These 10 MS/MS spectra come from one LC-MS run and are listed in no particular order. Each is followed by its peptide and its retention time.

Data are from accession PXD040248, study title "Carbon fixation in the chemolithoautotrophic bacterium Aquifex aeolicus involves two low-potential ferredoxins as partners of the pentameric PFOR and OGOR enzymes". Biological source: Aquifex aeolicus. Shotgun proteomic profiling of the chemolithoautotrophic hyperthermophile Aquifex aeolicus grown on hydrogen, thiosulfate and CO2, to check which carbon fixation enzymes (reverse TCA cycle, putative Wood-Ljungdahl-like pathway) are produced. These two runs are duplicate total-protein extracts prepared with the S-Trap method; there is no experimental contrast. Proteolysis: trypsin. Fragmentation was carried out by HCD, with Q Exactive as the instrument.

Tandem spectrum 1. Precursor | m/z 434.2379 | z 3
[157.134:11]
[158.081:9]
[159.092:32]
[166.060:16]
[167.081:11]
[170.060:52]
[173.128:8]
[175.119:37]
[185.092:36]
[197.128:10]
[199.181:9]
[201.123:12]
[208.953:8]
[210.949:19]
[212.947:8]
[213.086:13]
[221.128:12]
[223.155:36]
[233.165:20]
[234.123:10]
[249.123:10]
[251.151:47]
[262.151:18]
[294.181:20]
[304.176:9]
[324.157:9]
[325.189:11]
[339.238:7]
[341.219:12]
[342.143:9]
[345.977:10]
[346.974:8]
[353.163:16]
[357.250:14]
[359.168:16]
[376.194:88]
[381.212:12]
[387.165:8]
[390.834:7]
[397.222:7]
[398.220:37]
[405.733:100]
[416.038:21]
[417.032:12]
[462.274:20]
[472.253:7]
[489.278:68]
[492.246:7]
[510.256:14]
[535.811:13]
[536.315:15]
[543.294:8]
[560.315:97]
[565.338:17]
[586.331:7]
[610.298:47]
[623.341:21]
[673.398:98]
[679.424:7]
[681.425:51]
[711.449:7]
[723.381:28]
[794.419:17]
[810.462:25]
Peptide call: ETFIHLALNSR [very high, 99%]
Peak assignments: 175.119 -> y(1), 213.086 -> b(2)-18, 221.128 -> internal TF-28, 223.155 -> internal IH-28, 249.123 -> internal TF, 251.151 -> internal IH, 262.151 -> y(2), 359.168 -> y(3)-17, 376.194 -> y(3), 397.222 -> y(7)-17^2+, 398.220 -> internal FIH, 405.733 -> y(7)^2+, 462.274 -> y(8)^2+, 472.253 -> y(4)-17, 489.278 -> y(4), 535.811 -> y(9)^2+, 536.315 -> y(9)^2+ 13C, 560.315 -> y(5), 586.331 -> y(10)^2+, 610.298 -> b(5)-18, 673.398 -> y(6), 723.381 -> b(6)-18, 794.419 -> b(7)-18, 810.462 -> y(7)
Elution time: 101.7 minutes

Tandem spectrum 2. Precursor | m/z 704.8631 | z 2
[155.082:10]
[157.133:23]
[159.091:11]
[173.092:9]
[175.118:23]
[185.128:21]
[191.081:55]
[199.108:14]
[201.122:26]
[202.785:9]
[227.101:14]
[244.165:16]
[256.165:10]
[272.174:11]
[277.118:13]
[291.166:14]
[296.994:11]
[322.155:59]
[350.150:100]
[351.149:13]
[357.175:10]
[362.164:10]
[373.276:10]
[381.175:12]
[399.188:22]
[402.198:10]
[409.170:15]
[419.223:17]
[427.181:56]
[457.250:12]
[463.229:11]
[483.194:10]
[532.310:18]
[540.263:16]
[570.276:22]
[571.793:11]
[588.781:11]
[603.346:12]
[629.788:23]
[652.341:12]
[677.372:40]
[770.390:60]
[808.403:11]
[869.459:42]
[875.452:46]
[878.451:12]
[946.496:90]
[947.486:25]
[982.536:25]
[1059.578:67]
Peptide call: YWIAGSQALQGSK [very high, 99%]
Peak assignments: 159.091 -> immonium W, 291.166 -> y(3), 322.155 -> a(2), 350.150 -> b(2), 402.198 -> y(4)-17, 419.223 -> y(4), 463.229 -> b(3), 532.310 -> y(5), 603.346 -> y(6), 875.452 -> y(9), 946.496 -> y(10), 1059.578 -> y(11)
Elution time: 92.6 minutes

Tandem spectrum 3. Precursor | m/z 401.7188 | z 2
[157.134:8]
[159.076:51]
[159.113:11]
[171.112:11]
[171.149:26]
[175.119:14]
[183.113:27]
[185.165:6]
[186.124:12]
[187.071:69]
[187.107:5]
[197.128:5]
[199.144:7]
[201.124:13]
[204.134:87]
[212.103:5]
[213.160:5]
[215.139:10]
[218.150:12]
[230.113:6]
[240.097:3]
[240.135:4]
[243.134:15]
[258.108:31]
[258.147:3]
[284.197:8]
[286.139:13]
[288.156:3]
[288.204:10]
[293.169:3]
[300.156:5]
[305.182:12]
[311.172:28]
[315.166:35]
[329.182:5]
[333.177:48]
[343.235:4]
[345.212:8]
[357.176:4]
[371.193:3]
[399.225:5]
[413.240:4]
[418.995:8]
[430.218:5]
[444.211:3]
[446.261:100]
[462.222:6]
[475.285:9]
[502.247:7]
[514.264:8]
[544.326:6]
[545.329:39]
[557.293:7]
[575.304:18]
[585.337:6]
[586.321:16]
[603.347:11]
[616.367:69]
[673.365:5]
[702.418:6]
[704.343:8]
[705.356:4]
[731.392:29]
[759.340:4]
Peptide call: ADAVLEGK [very high, 99%]
Peak assignments: 159.076 -> a(2), 171.112 -> internal AV, 185.165 -> internal VL-28, 186.124 -> y(2)-18, 187.071 -> b(2), 187.107 -> y(2)-17, 204.134 -> y(2), 213.160 -> internal VL, 215.139 -> internal LE-28, 230.113 -> a(3), 240.097 -> b(3)-18, 243.134 -> internal LE, 258.108 -> b(3), 284.197 -> internal AVL, 286.139 -> internal DAV, 300.156 -> internal LEG, 315.166 -> y(3)-18, 329.182 -> a(4), 333.177 -> y(3), 357.176 -> b(4), 399.225 -> internal DAVL, 413.240 -> internal AVLE, 446.261 -> y(4), 545.329 -> y(5), 616.367 -> y(6), 731.392 -> y(7)
Elution time: 27.1 minutes

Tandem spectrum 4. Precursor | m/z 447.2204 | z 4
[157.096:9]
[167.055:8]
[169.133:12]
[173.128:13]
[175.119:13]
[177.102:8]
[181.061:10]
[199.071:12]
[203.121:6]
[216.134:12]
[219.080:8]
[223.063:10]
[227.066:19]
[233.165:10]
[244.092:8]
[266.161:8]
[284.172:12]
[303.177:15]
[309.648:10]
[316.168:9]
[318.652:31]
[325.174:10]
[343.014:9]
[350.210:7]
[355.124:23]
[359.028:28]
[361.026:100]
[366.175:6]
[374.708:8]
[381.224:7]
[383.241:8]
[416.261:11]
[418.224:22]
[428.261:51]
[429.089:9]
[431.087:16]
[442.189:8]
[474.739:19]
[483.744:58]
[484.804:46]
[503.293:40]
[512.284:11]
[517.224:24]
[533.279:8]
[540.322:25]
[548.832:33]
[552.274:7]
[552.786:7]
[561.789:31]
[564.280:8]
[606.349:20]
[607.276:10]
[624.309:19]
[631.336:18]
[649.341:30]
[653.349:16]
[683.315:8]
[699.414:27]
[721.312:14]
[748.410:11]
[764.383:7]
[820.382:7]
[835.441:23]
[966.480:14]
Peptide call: SKEN[Deamidated]GFGVMSVHEVHK [high, 95%]
Peak assignments: 216.134 -> b(2), 266.161 -> y(2)-18, 284.172 -> y(2), 316.168 -> y(5)-18^2+, 325.174 -> y(5)^2+, 366.175 -> internal VHE, 374.708 -> y(6)^2+, 383.241 -> y(3), 418.224 -> y(7)^2+, 442.189 -> b(4)-18, 474.739 -> y(8)-18^2+, 483.744 -> y(8)^2+, 512.284 -> y(4), 517.224 -> b(5), 533.279 -> y(9)^2+, 552.786 -> y(10)-18^2+, 561.789 -> y(10)^2+, 631.336 -> y(5)-18, 649.341 -> y(5), 721.312 -> b(7), 748.410 -> y(6), 820.382 -> b(8), 835.441 -> y(7), 966.480 -> y(8)
Elution time: 58.1 minutes

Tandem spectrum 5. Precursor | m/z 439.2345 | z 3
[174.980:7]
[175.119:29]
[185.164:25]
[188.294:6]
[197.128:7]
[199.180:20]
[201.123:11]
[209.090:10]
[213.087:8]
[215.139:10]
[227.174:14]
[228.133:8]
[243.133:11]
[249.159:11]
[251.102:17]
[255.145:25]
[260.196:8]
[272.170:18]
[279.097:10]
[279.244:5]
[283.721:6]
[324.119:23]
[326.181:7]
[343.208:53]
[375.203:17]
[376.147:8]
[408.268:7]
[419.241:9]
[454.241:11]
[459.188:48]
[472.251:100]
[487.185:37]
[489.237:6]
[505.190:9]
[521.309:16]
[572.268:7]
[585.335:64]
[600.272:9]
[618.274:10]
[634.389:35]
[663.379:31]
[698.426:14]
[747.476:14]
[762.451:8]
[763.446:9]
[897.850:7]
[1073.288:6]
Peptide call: EPDYLLLEAPR [very high, 99%]
Peak assignments: 175.119 -> y(1), 199.180 -> internal LL-28, 209.090 -> b(2)-18, 213.087 -> internal PD, 215.139 -> internal LE-28, 227.174 -> internal LL, 243.133 -> internal LE, 251.102 -> internal DY-28, 255.145 -> y(2)-17, 272.170 -> y(2), 279.097 -> internal DY, 324.119 -> b(3)-18, 326.181 -> y(3)-17, 343.208 -> y(3), 376.147 -> internal PDY, 454.241 -> y(4)-18, 472.251 -> y(4), 487.185 -> b(4)-18, 505.190 -> b(4), 585.335 -> y(5), 600.272 -> b(5)-18, 618.274 -> b(5), 698.426 -> y(6)
Elution time: 121.0 minutes

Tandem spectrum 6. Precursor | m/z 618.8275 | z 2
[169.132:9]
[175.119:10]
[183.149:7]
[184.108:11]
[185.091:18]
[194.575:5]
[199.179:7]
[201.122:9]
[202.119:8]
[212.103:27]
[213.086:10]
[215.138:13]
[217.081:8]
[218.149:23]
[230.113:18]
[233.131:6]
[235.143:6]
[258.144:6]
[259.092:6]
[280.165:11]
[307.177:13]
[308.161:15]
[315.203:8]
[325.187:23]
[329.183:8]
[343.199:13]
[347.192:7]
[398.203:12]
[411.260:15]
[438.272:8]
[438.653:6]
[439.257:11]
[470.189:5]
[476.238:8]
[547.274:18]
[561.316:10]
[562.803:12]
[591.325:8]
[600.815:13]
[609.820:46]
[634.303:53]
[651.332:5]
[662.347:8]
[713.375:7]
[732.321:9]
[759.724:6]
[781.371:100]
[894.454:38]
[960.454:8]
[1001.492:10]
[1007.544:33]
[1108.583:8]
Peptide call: QTLIFSAEEAK [very high, 99%]
Peak assignments: 201.122 -> y(2)-17, 202.119 -> a(2), 212.103 -> b(2)-18, 213.086 -> b(2)-17, 215.138 -> internal TL, 218.149 -> y(2), 230.113 -> b(2), 259.092 -> internal EE, 315.203 -> a(3), 325.187 -> b(3)-18, 329.183 -> y(3)-18, 343.199 -> b(3), 347.192 -> y(3), 438.272 -> b(4)-18, 439.257 -> b(4)-17, 476.238 -> y(4), 547.274 -> y(5), 609.820 -> precursor-18^2+, 634.303 -> y(6), 781.371 -> y(7), 894.454 -> y(8), 1001.492 -> b(9)-18, 1007.544 -> y(9), 1108.583 -> y(10)
Elution time: 86.3 minutes

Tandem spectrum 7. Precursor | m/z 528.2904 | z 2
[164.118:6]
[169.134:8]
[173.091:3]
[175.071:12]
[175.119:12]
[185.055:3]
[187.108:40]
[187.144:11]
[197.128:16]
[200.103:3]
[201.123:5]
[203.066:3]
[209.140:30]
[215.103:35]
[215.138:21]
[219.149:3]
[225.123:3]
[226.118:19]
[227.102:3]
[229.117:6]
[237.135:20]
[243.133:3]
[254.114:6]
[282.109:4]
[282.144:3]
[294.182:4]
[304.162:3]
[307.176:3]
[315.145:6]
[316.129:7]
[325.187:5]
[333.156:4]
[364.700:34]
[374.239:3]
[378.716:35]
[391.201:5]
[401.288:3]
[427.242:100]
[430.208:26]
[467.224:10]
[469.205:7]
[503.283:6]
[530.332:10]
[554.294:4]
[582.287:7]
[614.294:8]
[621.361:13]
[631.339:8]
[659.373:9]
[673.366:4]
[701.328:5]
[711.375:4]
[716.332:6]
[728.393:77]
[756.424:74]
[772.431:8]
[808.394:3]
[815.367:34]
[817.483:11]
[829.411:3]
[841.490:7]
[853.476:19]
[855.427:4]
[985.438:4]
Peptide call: DVIPQENLK [very high, 99%]
Peak assignments: 187.108 -> a(2), 215.103 -> b(2), 364.700 -> y(6)^2+, 374.239 -> y(3), 469.205 -> internal PQEN, 503.283 -> y(4), 582.287 -> internal PQENL, 631.339 -> y(5), 728.393 -> y(6)
Elution time: 70.2 minutes

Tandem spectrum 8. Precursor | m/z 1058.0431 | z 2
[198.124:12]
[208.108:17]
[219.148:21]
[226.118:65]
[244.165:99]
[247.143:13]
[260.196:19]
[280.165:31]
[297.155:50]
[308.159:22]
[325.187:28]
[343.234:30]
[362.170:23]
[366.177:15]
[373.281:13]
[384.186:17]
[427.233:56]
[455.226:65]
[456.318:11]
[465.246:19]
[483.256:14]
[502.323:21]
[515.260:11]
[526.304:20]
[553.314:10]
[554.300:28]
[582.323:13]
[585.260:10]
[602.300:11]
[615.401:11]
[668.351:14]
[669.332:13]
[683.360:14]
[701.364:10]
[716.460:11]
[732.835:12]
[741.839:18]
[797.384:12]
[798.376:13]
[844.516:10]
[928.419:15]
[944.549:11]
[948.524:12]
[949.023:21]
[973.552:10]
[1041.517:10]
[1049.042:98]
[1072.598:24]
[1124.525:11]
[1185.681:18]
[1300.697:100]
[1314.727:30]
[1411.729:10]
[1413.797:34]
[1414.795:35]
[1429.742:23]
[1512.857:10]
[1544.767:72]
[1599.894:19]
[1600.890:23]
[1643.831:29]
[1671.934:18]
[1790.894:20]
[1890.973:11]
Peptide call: QPVFVDEPTEEQTIEILK [very high, 99%]
Peak assignments: 198.124 -> a(2), 208.108 -> b(2)-18, 219.148 -> internal VF-28, 226.118 -> b(2), 247.143 -> internal VF, 260.196 -> y(2), 308.159 -> b(3)-17, 325.187 -> b(3), 362.170 -> internal FVD, 373.281 -> y(3), 455.226 -> b(4)-17, 502.323 -> y(4), 553.314 -> b(5)-18, 554.300 -> b(5)-17, 615.401 -> y(5), 669.332 -> b(6)-17, 716.460 -> y(6), 797.384 -> b(7)-18, 798.376 -> b(7)-17, 844.516 -> y(7), 973.552 -> y(8), 1049.042 -> precursor-18^2+, 1124.525 -> b(10)-18, 1300.697 -> y(11), 1411.729 -> y(12)-18, 1429.742 -> y(12), 1544.767 -> y(13), 1643.831 -> y(14), 1790.894 -> y(15)
Elution time: 131.4 minutes

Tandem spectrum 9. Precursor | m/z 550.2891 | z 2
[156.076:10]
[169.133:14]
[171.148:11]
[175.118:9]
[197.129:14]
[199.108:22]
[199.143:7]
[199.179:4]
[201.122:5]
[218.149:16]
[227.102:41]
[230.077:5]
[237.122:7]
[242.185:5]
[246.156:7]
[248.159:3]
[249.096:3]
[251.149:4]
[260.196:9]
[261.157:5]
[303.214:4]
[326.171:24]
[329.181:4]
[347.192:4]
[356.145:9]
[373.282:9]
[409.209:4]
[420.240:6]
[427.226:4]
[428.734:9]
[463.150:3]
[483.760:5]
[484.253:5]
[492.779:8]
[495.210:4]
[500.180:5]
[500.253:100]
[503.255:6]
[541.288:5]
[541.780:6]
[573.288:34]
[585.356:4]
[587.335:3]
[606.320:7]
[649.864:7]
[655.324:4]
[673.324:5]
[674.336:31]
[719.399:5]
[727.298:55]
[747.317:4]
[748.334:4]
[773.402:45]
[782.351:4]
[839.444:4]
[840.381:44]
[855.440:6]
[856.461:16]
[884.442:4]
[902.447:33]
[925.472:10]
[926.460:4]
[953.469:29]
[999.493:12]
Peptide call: DNERPDILK [very high, 99%]
Peak assignments: 230.077 -> b(2), 242.185 -> y(2)-18, 260.196 -> y(2), 326.171 -> internal PDI, 373.282 -> y(3), 492.779 -> y(8)^2+, 541.288 -> precursor-18^2+, 541.780 -> precursor-17^2+, 585.356 -> y(5), 727.298 -> b(6), 840.381 -> b(7), 925.472 -> a(8), 953.469 -> b(8)
Elution time: 48.1 minutes

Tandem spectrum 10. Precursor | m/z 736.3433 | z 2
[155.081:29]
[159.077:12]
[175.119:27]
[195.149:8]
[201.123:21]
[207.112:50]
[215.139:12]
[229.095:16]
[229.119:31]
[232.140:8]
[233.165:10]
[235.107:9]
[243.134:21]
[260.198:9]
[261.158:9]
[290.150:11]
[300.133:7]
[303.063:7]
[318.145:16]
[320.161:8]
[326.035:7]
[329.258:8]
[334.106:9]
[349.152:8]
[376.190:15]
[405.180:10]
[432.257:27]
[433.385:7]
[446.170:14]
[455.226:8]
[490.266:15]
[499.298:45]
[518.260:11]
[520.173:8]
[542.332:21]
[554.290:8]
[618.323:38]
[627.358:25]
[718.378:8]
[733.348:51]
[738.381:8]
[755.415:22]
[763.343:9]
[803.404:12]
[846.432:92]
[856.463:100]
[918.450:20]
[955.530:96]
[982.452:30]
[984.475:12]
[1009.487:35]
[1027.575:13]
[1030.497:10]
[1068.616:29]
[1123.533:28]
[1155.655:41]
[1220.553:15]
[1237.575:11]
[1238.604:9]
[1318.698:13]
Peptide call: SFNNYLDADSAVR [very high, 99%]
Peak assignments: 175.119 -> y(1), 207.112 -> a(2), 235.107 -> b(2), 349.152 -> b(3), 432.257 -> y(4), 446.170 -> b(4)-17, 618.323 -> y(6), 733.348 -> y(7), 846.432 -> y(8), 1009.487 -> y(9), 1123.533 -> y(10), 1220.553 -> y(11)-17, 1237.575 -> y(11)
Elution time: 98.9 minutes